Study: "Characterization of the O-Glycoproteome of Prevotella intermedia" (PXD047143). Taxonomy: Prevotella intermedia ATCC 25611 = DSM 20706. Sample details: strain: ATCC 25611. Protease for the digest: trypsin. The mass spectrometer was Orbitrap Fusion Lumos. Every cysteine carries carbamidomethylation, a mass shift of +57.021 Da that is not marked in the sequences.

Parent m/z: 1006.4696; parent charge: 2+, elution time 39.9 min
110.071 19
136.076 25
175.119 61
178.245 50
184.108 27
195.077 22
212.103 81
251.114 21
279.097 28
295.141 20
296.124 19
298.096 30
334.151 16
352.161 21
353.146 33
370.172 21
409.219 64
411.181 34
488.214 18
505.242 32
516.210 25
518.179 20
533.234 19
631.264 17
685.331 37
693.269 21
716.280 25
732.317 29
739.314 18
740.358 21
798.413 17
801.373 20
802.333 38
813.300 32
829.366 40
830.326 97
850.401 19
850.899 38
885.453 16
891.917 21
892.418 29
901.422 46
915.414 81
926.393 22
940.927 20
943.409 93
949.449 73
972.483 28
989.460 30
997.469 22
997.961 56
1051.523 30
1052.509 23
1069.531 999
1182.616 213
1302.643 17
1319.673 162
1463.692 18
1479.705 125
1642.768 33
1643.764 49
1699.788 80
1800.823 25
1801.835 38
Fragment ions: 175.119 is y1, 409.219 is y3, 685.331 is y5, 798.413 is y6, 885.453 is y7, 972.483 is y8, 1069.531 is y9, 1182.616 is y10, 1319.673 is y11, 1479.705 is y12, 740.358 is y12(2+), 1642.768 is y13, 1699.788 is y14, 850.401 is y14(2+), 1800.823 is y15, 949.449 is y16(2+), 212.103 is b2, 370.172 is b4, 533.234 is b5, 693.269 is b6, 830.326 is b7, 943.409 is b8, 1051.523 is y9-H2O, 1052.509 is y9-NH3, 1302.643 is y11-NH3, 891.917 is y15-H2O(2+), 892.418 is y15-NH3(2+), 940.927 is y16-NH3(2+), 195.077 is b2-NH3, 295.141 is b3-H2O, 296.124 is b3-NH3, 352.161 is b4-H2O, 353.146 is b4-NH3, 516.210 is b5-NH3, 813.300 is b7-NH3, 184.108 is a2, 505.242 is a5, 802.333 is a7, 915.414 is a8, 997.469 is precursor-H2O(2+), 997.961 is precursor-NH3(2+), 298.096 is CH internal, 411.181 is CHL internal, 518.179 is GYCH internal, 716.280 is PTGYCH internal, 110.071 is H immonium, 136.076 is Y immonium, 850.899 is y14(2+)+i, 1643.764 is y13+i, 1801.835 is y15+i
Top candidate: NPTGYCHLPSSLFEYAR
Estimated confidence: 0.99
Formula: C90H130N24O27S
Precursor mass error: -0.6 ppm
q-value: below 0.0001
Observed mass: 2010.925 Da
Residues whose order the peaks leave open: F13-E14, Y15-A16